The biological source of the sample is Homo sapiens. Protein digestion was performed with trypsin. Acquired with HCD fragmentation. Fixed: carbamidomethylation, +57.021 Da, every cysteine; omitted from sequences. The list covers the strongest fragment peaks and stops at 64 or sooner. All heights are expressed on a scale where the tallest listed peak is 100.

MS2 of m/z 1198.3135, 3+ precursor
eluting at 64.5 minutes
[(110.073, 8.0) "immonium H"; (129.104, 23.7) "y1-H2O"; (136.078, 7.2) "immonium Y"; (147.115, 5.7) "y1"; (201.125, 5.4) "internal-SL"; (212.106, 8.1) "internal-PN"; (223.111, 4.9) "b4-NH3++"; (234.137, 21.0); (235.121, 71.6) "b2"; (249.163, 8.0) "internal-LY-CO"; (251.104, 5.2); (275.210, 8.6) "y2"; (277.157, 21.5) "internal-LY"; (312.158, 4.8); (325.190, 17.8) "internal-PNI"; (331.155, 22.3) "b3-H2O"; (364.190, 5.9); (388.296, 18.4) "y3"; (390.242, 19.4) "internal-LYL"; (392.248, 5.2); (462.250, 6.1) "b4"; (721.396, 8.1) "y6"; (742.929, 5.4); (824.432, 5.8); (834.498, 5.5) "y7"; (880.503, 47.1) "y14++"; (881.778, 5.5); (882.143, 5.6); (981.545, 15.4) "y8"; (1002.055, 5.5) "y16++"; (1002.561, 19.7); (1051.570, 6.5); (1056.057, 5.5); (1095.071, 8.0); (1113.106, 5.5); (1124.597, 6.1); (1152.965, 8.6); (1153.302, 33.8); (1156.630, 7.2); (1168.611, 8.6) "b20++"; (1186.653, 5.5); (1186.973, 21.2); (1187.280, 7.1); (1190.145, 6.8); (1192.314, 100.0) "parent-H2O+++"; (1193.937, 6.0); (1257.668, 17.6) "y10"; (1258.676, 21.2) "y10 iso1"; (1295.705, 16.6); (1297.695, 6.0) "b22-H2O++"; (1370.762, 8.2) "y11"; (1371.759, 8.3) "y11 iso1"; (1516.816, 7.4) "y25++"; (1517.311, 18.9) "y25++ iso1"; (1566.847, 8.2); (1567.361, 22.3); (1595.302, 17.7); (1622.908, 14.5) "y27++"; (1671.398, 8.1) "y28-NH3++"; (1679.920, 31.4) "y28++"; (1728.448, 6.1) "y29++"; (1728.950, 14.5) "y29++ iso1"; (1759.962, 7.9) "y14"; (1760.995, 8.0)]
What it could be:
  HPNIVSLQDVLMQDSRLYLIFEFLSMDLKK, 90%
Modified residues: none; Formula: C164H262N40O46S2; Intensity explained: 68%; Protein: Cyclin-dependent kinase 1 (CDK1, P06493); Taxon: Homo sapiens